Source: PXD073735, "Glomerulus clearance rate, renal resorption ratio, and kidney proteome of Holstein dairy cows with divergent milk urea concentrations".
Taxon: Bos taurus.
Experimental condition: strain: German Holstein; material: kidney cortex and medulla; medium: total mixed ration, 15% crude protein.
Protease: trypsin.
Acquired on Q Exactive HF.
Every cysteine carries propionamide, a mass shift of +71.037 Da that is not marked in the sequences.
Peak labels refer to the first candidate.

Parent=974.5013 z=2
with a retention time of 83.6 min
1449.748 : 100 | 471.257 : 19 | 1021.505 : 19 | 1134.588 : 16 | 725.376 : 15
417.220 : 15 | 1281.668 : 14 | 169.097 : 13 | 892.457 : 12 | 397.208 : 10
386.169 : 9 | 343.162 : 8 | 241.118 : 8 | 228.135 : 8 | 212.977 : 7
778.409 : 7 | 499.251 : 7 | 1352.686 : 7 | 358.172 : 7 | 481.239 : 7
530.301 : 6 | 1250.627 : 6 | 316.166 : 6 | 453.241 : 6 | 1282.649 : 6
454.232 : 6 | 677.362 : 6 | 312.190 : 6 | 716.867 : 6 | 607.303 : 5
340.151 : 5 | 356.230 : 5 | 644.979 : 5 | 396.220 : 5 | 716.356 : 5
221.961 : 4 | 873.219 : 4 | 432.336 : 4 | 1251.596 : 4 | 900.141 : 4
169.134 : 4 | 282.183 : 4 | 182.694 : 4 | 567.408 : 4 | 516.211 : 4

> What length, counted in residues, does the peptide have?
Residues: 19.

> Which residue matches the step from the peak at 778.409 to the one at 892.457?
The gap amounts to 114.048; the matching residue is asparagine (N) at residue mass 114.043.

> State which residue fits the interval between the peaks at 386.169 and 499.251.
The peaks are 113.082 apart, matching leucine or isoleucine (L/I) with residue mass 113.084.

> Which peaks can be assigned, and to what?
y13 at 1449.748, a6 at 471.257, y9 at 1021.505, y10 at 1134.588, y13++ at 725.376, y4 at 417.220, y11 at 1281.668, PA internal at 169.097, y8 at 892.457, b5 at 386.169, GGL internal at 228.135, y7 at 778.409, b6 at 499.251, y12 at 1352.686, a5 at 358.172, b6-H2O at 481.239, y5 at 530.301, PAF internal at 316.166, y6 at 677.362, y13-NH3++ at 716.867, LPA internal at 282.183

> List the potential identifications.
DGVGGLPAFLENTFIGNAR
Match probability: 99%

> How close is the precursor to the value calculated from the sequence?
The error is +1.6 ppm relative to the theoretical m/z of 974.4998.

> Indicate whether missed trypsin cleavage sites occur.
None present.

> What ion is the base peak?
Ion: y13. m/z: 1449.748. Corresponds to the last 13 residues (PAFLENTFIGNAR), charge 1+.